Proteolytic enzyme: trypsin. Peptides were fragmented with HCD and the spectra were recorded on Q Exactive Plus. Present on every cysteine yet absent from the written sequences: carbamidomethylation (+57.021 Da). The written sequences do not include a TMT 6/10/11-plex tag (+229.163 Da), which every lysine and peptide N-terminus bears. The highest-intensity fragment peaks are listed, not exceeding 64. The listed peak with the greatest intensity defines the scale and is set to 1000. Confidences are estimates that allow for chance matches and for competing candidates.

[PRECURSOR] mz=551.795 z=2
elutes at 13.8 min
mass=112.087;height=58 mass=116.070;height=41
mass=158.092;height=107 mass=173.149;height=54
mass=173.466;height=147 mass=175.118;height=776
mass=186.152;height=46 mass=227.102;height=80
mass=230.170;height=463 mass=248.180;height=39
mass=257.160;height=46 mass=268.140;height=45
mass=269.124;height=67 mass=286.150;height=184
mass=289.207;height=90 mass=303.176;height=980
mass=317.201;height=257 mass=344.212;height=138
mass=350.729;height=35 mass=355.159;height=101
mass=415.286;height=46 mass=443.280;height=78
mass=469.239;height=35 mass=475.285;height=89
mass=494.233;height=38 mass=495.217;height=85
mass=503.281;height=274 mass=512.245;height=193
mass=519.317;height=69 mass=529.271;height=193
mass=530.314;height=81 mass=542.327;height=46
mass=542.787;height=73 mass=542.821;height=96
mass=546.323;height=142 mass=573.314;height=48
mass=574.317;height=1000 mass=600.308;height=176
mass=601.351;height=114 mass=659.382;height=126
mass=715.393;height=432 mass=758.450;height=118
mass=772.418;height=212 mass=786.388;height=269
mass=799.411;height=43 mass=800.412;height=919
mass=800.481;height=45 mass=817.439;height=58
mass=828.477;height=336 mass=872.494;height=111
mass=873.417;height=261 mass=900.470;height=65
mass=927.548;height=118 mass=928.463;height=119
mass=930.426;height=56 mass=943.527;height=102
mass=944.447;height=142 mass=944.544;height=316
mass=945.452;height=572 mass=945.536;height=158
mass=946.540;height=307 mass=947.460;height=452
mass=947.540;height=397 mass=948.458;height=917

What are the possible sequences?
SWAPEQR
Assignment confidence: confident, 98%
Alternatives: nothing close

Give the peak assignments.
112.087 -> imm R-NH3; 158.092 -> y1-NH3; 175.118 -> y1; 227.102 -> PE internal; 230.170 -> whole tag; 286.150 -> y2-NH3; 289.207 -> a1; 303.176 -> y2; 317.201 -> b1; 355.159 -> PEQ internal; 475.285 -> a2; 503.281 -> b2; 512.245 -> y4-NH3; 529.271 -> y4; 542.787 -> p-H2O++; 546.323 -> a3; 574.317 -> b3; 600.308 -> y5; 772.418 -> a5; 786.388 -> y6; 800.412 -> b5; 900.470 -> a6; 928.463 -> b6
Another precursor seems to contribute: NVSANLVR, 2+, precursor 551.33. Ions: 443.280 -> b2; 530.314 -> b3; 601.351 -> b4; 659.382 -> y6; 715.393 -> b5; 758.450 -> y7; 828.477 -> b6; 927.548 -> b7